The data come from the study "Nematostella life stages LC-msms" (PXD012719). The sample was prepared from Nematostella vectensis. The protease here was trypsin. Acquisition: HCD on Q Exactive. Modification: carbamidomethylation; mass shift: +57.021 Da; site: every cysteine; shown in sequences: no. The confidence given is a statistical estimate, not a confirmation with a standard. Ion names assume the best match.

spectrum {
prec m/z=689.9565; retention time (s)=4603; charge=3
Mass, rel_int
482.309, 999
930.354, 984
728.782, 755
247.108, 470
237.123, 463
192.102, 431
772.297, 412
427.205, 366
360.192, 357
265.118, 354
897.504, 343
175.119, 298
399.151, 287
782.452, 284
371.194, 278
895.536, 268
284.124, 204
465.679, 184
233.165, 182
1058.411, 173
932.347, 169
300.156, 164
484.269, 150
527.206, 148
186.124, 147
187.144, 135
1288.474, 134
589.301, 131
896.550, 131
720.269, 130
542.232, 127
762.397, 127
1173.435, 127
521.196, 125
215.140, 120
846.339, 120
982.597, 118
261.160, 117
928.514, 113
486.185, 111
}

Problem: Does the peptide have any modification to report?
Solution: No, there is none to report.

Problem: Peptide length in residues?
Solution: The peptide is 17 residues long.

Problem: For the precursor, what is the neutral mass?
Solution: Neutral mass = 3 × (m/z − 1.00728) = 2066.848 Da.

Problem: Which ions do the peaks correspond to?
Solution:
- 175.119: y1
- 427.205: y3
- 542.232: y4
- 930.354: y7
- 465.679: y7++
- 1058.411: y8
- 1173.435: y9
- 1288.474: y10
- 728.782: y12++
- 772.297: y13++
- 265.118: b2
- 521.196: y8-NH3++
- 720.269: y12-NH3++
- 247.108: b2-H2O
- 360.192: b3-H2O
- 237.123: a2
- 187.144: internal-TI-CO
- 215.140: internal-TI
- 233.165: internal-IF-CO
- 261.160: internal-IF
- 284.124: internal-PAD
- 399.151: internal-PADD
- 527.206: internal-PADDQ

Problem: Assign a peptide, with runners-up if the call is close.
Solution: YTIFSPADDQPCMDHDR
Estimated probability: 99%

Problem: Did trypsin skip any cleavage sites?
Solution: Zero missed sites.

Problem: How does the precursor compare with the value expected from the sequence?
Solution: Calculated m/z 689.9560 implies an error of +0.7 ppm.

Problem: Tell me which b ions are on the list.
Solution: b2.

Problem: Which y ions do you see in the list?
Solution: y1, y3, y4, y7, y8, y9, y10, y12 and y13.